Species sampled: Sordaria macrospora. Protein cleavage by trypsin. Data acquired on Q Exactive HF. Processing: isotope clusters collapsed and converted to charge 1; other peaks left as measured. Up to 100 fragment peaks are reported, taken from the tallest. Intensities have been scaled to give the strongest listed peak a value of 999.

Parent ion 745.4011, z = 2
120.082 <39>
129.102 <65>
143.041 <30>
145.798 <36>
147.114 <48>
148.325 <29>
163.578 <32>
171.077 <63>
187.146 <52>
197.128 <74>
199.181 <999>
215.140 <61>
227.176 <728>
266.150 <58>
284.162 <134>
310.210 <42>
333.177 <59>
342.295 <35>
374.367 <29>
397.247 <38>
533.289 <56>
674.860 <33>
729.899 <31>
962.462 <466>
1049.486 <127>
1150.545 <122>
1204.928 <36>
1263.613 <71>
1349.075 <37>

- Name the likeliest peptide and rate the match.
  {"LILTSPAC(+57.02)TSIGEK": 0.99}

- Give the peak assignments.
  147.11 -> y1, 333.18 -> y3, 533.29 -> y5, 962.46 -> y9, 1049.49 -> y10, 1150.55 -> y11, 1263.61 -> y12, 227.18 -> b2, 129.10 -> y1-H2O, 199.18 -> a2, 187.15 -> internal LT-CO, 197.13 -> internal LT-H2O, 215.14 -> internal LT